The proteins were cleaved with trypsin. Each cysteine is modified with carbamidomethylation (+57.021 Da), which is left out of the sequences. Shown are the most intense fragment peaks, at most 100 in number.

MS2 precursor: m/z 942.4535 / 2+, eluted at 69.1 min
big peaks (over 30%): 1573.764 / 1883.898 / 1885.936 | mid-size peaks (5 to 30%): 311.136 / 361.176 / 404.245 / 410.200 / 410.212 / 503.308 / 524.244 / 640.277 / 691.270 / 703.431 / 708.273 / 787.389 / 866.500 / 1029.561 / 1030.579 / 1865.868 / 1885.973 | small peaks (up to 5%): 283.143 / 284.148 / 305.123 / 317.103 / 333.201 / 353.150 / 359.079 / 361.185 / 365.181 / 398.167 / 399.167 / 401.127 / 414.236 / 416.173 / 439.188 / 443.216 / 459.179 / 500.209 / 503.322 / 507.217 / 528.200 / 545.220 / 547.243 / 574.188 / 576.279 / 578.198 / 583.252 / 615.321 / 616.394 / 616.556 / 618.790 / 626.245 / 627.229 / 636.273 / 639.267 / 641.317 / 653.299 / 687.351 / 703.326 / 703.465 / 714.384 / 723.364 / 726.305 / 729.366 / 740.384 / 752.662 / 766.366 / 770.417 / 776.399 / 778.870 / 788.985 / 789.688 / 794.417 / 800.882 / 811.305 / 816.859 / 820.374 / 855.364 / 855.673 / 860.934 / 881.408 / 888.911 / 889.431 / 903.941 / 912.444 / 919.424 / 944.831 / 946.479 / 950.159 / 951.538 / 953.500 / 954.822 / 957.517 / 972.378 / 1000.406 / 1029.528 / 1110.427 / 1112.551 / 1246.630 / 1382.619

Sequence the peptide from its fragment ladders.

A precursor at m/z 942.4535 with charge 2+ means a neutral mass of 1882.892 Da.

y ions: C-terminus first, starting mass water plus a proton (19.018):
y 404.245: +385.227 = a gap, left open
y 503.322: +99.077 = V
y 616.394: +113.072 = L/I
y 703.431: +87.037 = S
y 866.500: +163.069 = Y
y 1029.561: +163.061 = Y
y 1573.764: +544.203 = a gap, left open
Interval from the last y ion to the full peptide (MH+): 310.14 = perhaps F + Y (order unknown)

Starting from a proton (1.007), the b series reads from the N-terminus:
b2 311.136: +310.129 = perhaps F + Y (order unknown)
b3 410.212: +99.076 = V
b4 524.244: +114.032 = N
b5 639.267: +115.023 = D
b6 726.305: +87.038 = S
b7 855.364: +129.059 = E

These singly charged ions give only part of the sequence: <310.129>VNDSEYYSLV<385.227>. Mass does not tell L from I, so L stands for either.

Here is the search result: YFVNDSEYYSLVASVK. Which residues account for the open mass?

YF weighs 310.132, for the gap of 310.129.
ASVK weighs 385.233, for the gap of 385.227.
Whole peptide: calculated 1882.899 Da, measured 1882.892.

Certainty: 0.99
Fragment assignments: 1883.898: precursor, 1573.764: y14, 404.245: y4, 311.136: b2, 787.389: y14 2+, 703.431: y7, 866.500: y8, 1029.561: y9, 524.244: b4, 410.212: b3, 726.305: b6, 503.322: y5, 616.394: y6, 639.267: b5, 416.173: int VNDS, 855.364: b7, 283.143: a2, 361.185: int FVN, 1000.406: b8-H2O, 778.870: y14-NH3 2+, 860.934: y15 2+, 507.217: b4-NH3